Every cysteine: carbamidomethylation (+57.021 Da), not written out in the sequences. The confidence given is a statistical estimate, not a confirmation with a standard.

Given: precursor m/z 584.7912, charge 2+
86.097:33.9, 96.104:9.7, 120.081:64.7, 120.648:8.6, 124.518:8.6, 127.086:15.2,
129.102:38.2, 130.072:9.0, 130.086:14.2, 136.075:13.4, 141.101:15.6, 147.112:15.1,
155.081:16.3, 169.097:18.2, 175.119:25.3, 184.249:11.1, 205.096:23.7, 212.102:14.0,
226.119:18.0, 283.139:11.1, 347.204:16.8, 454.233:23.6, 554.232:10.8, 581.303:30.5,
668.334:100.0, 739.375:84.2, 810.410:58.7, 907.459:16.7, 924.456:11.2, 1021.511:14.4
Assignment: FGGPAASAYATR
Conf.: 0.99
Modified residues: none
Elemental formula: C52H77N15O16
Calculated mass: 1167.5673 Da
Share of listed intensity explained: 77%
Cleavages seen: 9 of 11
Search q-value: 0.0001
Taxon: Aspergillus brasiliensis
Neutral mass: 1167.568 Da
Ions assigned:
120.08: Imm-F
127.09: int. GP-CO
136.08: Imm-Y
141.10: int. PA-CO
155.08: int. GP
169.10: int. PA
175.12: y1
205.10: b2
212.10: int. GGP
226.12: int. GPA
283.14: int. GGPA
347.20: y3
454.23: y9++
581.30: y5
668.33: y6
739.38: y7
810.41: y8
907.46: y9
1021.51: y11

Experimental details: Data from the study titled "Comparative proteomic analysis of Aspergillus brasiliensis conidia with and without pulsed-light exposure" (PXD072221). The sample was taken from Aspergillus brasiliensis CBS 101740. Sample conditions: strain: CBS 101740; material: conidia; treatment: untreated control; dose: 0 J/cm2. The digest was prepared with trypsin. The peptides were measured on Q Exactive HF.